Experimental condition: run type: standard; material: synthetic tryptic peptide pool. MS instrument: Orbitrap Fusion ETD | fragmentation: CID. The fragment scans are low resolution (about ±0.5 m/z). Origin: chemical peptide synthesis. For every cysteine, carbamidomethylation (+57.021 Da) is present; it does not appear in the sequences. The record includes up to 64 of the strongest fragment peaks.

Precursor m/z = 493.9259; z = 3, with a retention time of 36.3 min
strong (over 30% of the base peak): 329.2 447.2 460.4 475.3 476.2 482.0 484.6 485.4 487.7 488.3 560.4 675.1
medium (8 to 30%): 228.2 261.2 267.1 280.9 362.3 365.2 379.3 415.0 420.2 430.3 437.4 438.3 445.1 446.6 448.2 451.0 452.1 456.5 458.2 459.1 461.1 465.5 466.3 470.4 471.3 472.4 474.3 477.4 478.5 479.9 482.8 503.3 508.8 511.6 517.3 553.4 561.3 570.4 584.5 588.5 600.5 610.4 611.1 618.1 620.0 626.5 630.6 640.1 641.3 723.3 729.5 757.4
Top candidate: MNLRELYLADNK, 99%
Modifications: none; Elemental formula: C64H106N18O20S; Monoisotopic mass: 1478.7551 Da; Error: +0.5 ppm; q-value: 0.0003
Peak annotations: {"y2": 261.2, "y4": 447.2, "y5": 560.4, "y6": 723.3, "y6++": 362.3, "y10++": 618.1, "y11++": 675.1, "b6": 757.4, "b6++": 379.3, "b8++": 517.3, "b10++": 610.4, "p-H2O+++": 488.3, "y4 isotope": 448.2}